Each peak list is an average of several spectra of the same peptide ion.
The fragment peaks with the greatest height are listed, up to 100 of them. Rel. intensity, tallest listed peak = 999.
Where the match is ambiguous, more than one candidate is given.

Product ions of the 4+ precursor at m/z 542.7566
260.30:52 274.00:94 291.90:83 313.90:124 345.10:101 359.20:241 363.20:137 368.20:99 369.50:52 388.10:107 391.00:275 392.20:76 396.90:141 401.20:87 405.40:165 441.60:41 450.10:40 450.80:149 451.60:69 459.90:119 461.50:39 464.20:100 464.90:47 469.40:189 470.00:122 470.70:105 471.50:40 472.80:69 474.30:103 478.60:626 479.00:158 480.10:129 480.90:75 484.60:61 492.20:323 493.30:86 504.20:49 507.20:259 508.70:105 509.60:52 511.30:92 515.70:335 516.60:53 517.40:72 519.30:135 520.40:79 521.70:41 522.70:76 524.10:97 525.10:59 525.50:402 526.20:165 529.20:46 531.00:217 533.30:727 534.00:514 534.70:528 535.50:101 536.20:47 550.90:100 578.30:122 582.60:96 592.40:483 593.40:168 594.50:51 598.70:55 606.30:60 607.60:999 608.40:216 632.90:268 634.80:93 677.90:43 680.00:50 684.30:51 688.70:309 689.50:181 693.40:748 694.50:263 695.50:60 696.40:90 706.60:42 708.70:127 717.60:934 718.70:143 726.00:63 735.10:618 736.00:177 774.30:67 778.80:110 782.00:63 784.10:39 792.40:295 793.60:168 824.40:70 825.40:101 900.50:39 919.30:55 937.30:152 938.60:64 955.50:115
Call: RMAC(+57.02)SEGYLSIVIHDTC(+57.02)R
Confidence: 99%
Protein's organism: Gallus gallus; Residues the ladder does not order: R1-A3, S10-I11, V12-R18
Matched peaks:
| m/z | ion |
|---|---|
| 900.50 | y7 |
| 607.60 | y10++ |
| 688.70 | y11++ |
| 717.60 | y12++ |
| 782.00 | y13++ |
| 825.40 | y14++ |
| 359.20 | b3 |
| 519.30 | b4 |
| 606.30 | b5 |
| 735.10 | b6 |
| 792.40 | b7 |
| 396.90 | b7++ |
| 955.50 | b8 |
| 534.70 | b9++ |
| 634.80 | b11++ |
| 774.30 | b7-H2O |
| 478.60 | b8++ or y12+++ |
| 550.90 | y9++ or y14+++ |
| 736.00 | b6 M+1 |
| 793.60 | b7 M+1 |

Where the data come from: Derived from Gallus gallus. Fragmentation used: CID. Fragments were measured at unit resolution, so match them within 0.5 m/z.